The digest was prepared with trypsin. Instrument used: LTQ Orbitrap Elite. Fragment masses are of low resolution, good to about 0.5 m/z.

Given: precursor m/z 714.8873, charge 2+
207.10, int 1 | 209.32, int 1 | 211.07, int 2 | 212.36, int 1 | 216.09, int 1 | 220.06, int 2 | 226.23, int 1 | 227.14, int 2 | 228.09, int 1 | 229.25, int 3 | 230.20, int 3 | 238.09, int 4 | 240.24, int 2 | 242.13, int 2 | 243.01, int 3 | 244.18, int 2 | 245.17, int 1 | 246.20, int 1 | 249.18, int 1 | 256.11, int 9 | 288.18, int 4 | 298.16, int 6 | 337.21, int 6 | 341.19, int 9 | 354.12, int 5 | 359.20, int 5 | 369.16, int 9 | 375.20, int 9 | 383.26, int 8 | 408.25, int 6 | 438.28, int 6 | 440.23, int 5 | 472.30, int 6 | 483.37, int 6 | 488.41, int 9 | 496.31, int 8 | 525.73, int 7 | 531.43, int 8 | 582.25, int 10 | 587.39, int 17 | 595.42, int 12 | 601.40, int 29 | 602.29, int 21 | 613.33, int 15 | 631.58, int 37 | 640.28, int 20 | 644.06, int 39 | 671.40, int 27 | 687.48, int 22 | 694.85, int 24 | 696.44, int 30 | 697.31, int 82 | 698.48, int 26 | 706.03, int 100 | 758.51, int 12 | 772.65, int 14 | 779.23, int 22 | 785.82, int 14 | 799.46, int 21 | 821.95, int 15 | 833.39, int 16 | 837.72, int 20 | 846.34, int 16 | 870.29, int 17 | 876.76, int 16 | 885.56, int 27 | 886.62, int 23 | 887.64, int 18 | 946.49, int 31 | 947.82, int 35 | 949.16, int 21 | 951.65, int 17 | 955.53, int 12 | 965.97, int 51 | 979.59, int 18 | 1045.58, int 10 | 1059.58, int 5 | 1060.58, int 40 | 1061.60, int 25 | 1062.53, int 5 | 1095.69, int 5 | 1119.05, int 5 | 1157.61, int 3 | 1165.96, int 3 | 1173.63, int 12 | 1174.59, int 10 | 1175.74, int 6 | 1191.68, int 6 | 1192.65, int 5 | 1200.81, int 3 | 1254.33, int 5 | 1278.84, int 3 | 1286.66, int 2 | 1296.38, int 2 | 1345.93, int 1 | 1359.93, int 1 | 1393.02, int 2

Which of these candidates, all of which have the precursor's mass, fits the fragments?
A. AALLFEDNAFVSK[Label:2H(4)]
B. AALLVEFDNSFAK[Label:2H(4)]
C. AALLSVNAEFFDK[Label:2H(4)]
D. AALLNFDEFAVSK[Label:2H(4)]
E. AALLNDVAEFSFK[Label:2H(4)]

D, which is AALLNFDEFAVSK[Label:2H(4)].

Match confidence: almost certain
Ion assignments: [(337.21, "y3"), (408.25, "y4"), (799.46, "y7"), (946.49, "y8"), (1060.58, "y9"), (587.39, "y10 2+"), (1286.66, "y11"), (644.06, "y11 2+"), (256.11, "b3"), (369.16, "b4"), (483.37, "b5"), (1191.68, "b11"), (1278.84, "b12"), (613.33, "b6-NH3"), (341.19, "a4"), (1173.63, "y10 or b11-H2O"), (706.03, "precursor-H2O 2+"), (1061.60, "y9 13C"), (1192.65, "b11 13C")]